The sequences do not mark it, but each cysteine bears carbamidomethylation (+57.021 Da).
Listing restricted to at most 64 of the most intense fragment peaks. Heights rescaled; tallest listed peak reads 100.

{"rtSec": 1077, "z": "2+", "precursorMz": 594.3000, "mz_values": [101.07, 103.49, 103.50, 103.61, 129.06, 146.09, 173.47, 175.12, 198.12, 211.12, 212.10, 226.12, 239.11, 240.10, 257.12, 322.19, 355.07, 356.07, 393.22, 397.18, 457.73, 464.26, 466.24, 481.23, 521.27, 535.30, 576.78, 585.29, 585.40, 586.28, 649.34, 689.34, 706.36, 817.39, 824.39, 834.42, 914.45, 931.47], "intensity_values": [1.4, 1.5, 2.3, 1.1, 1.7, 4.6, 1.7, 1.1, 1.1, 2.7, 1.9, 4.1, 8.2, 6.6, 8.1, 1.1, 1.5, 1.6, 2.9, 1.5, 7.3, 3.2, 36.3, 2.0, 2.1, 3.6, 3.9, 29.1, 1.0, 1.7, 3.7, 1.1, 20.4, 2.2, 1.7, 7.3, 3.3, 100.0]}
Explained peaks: 101.07 -> a(1)+, 175.12 -> y(1)+, 198.12 -> internal QP-CO, 226.12 -> internal QP, 239.11 -> b(2)-H2O+, 240.10 -> b(2)-NH3+, 257.12 -> b(2)+, 322.19 -> y(2)+, 393.22 -> y(3)+, 397.18 -> internal PQGN, 457.73 -> y(9)-NH3++, 464.26 -> y(4)+, 466.24 -> y(9)++, 535.30 -> y(5)+, 585.29 -> precursor-H2O++, 649.34 -> y(6)+, 689.34 -> y(7)-NH3+, 706.36 -> y(7)+, 817.39 -> y(8)-NH3+, 834.42 -> y(8)+, 914.45 -> y(9)-NH3+, 931.47 -> y(9)+
Peptide call: QQPQGNAAAFR 99%
Modified residues: none | Molecular formula: C50H78N18O16 | Calculated mass: 1186.5843 Da | Mass error: +0.9 ppm | Explained intensity: 88% | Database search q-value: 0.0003 | Neutral mass: 1186.585 Da

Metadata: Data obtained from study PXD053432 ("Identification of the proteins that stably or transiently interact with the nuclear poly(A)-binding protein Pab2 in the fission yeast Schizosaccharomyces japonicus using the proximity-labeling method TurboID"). organism=Schizosaccharomyces japonicus. Cells lysed in RIPA buffer; biotinylated proteins captured on streptavidin beads, trypsin-digested, desalted on SOLAµ plates; label-free nanoLC-MS/MS (Easy-nLC 1200, 60-min C18 gradient) on Orbitrap Fusion; MaxQuant search. The sample: material: vegetative cells; genotype: Pab2-TurboID fusion; treatment: bait: Pab2-TurboID proximity labeling; extract: streptavidin enrichment of biotinylated proteins. Protease used: trypsin. Run on Orbitrap Fusion, fragmented with HCD.